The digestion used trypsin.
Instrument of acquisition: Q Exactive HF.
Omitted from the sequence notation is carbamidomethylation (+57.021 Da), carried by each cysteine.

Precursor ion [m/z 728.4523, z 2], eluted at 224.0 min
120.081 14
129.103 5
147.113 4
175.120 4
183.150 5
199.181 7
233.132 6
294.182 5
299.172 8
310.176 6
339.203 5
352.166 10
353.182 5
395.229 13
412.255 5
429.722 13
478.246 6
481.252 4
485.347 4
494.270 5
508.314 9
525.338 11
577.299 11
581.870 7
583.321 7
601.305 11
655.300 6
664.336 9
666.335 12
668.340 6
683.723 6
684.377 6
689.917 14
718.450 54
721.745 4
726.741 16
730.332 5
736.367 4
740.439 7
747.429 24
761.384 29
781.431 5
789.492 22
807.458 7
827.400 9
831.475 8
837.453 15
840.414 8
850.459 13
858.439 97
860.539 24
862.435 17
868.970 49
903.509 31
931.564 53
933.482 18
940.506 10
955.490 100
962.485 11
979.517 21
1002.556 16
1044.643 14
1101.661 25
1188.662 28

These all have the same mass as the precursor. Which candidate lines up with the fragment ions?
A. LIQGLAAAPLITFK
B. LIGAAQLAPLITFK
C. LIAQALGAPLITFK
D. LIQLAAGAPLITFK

Result: A, LIQGLAAAPLITFK.

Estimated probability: 99%
Explained peaks: Imm-F 120.08, y1-H2O 129.10, y1 147.11, a2 199.18, y2 294.18, internal IQG 299.17, y3 395.23, b4 412.26, y4 508.31, b5 525.34, y6 718.45, y7 789.49, y9 931.56, y10 1044.64, y11 1101.66